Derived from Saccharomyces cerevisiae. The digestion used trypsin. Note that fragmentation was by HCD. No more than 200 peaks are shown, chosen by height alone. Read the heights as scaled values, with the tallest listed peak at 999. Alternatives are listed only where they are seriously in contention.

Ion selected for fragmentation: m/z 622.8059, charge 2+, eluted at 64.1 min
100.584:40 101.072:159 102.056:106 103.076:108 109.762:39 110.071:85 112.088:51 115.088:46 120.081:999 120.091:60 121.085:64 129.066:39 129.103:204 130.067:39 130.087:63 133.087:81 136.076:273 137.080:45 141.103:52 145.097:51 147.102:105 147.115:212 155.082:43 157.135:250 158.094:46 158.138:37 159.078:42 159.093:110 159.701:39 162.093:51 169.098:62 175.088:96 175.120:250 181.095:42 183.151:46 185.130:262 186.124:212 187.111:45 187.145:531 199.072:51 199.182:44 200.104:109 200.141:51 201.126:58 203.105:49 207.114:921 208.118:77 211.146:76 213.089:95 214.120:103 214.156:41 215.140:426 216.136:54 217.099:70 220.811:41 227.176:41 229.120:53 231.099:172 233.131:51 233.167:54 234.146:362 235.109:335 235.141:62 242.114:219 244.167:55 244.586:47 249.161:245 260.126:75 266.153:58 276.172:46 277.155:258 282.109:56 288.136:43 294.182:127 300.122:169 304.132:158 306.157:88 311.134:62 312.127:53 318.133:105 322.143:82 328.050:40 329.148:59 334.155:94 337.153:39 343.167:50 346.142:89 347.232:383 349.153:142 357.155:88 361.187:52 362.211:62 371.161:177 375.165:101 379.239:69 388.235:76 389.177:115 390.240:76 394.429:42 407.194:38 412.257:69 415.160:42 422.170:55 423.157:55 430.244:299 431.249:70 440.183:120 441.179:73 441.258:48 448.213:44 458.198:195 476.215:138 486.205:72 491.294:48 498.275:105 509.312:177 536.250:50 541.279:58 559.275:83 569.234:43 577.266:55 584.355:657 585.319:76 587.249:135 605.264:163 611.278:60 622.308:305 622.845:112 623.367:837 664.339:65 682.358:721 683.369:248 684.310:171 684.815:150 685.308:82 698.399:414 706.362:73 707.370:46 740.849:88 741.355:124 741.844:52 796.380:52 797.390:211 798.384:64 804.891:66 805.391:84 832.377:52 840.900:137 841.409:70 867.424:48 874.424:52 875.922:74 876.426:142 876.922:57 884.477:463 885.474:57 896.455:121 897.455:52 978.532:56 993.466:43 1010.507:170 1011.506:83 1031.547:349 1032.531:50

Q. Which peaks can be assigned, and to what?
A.
147.115: y1 +K
294.182: y2 +F
441.258: y3 +F
498.275: y4 +G
682.358: y6 +PS
797.390: y7 +D
896.455: y8 +V
1010.507: y9 +N
235.109: b2 +SF
349.153: b3 +N
129.103: y1-H2O
130.087: y1-NH3
276.172: y2-H2O
277.155: y2-NH3
664.339: y6-H2O
993.466: y9-NH3
217.099: b2-H2O
207.114: a2
242.114: internal PSG
282.109: internal DPS-H2O
300.122: internal DPS
329.148: internal NVD
361.187: internal FNV
476.215: internal FNVD
536.250: internal PSGFF
120.081: imm. F
121.085: imm. F iso1
208.118: a2 iso1
897.455: y8 iso1
1011.506: y9 iso1

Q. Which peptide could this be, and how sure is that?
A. SFNVDPSGFFK, confident

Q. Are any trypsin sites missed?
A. It has none.

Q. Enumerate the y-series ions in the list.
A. y1, y2, y3, y4, y6, y7, y8 and y9.

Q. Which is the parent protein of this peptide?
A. Mitochondrial nuclease (NUC1, P08466), residues 51 to 61.

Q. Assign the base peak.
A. m/z: 120.081 | Ion: imm. F | Description: the immonium ion of phenylalanine